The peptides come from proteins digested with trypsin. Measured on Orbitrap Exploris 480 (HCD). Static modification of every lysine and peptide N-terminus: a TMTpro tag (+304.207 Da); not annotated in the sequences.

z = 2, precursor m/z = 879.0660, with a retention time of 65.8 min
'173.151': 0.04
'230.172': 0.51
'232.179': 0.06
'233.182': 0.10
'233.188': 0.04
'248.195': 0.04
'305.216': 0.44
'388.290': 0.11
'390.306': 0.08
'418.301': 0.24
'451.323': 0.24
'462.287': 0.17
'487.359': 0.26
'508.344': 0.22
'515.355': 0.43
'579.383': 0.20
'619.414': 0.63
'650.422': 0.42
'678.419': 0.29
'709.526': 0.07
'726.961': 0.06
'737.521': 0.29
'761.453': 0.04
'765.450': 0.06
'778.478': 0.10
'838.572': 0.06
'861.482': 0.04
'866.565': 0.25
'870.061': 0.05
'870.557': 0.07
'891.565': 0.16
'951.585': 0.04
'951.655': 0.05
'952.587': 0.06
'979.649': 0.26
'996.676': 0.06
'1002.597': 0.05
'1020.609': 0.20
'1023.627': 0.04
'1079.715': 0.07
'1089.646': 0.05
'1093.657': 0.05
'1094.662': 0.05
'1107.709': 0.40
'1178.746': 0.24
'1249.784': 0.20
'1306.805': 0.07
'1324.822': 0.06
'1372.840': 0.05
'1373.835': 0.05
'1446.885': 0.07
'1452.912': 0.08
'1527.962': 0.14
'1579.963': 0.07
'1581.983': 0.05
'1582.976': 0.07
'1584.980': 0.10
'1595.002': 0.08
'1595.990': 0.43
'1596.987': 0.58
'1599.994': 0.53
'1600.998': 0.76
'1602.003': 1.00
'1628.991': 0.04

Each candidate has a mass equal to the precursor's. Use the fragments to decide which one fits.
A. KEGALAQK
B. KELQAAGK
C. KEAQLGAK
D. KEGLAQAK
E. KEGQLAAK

It is B, KELQAAGK.

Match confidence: 99%
Interpreted peaks: 451.323 = y1 +K | 508.344 = y2 +G | 579.383 = y3 +A | 650.422 = y4 +A | 778.478 = y5 +Q | 891.565 = y6 +L | 1020.609 = y7 +E | 737.521 = b1 +K | 866.565 = b2 +E | 979.649 = b3 +L | 1107.709 = b4 +Q | 1178.746 = b5 +A | 1249.784 = b6 +A | 1306.805 = b7 +G | 761.453 = y5-NH3 | 1002.597 = y7-H2O | 709.526 = a1 | 838.572 = a2 | 951.655 = a3 | 1079.715 = a4 | 870.061 = precursor-H2O²⁺ | 870.557 = precursor-NH3²⁺ | 305.216 = tag ion